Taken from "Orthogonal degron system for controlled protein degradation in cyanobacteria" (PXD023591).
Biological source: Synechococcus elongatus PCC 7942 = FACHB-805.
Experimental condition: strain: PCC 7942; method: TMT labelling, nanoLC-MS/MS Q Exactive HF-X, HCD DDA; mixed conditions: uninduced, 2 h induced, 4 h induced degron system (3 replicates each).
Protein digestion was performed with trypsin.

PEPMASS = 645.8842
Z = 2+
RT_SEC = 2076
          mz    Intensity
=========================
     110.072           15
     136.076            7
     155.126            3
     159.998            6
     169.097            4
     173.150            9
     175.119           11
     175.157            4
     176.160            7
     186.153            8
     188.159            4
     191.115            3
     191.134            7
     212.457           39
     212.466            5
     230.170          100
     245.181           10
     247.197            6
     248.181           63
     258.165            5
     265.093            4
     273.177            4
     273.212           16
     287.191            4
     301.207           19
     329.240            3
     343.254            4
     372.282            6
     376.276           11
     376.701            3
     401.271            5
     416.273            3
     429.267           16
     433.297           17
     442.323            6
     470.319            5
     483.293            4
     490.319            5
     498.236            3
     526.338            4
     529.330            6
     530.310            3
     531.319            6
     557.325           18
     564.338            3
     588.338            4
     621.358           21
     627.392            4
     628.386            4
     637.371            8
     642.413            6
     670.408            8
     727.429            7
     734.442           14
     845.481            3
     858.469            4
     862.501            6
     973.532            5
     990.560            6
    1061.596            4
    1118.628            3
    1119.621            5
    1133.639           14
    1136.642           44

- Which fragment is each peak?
  230.170: whole tag; 273.212: a1; 301.207: b1; 376.276: y1; 401.271: a2; 416.273: y2-17; 429.267: b2; 433.297: y2; 529.330: a3; 557.325: b3; 564.338: y3; 621.358: y4; 637.371: p-17(2+); 642.413: a4; 670.408: b4; 727.429: b5; 734.442: y5; 845.481: y6-17; 858.469: b6; 862.501: y6; 973.532: y7-17; 990.560: y7

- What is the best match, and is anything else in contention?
  [+229.1629]-AQQLGMGK[+229.1629]
Match probability: 99%
Alternatives: none found

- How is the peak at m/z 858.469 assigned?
  You are looking at b6 at m/z 858.469, which corresponds to the first 6 residues (AQQLGM), charge 1+.

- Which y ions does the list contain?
  y1, y2, y3, y4, y5, y6 and y7.

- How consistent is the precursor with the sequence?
  Calculation gives m/z 645.8838, hence an error of +0.5 ppm.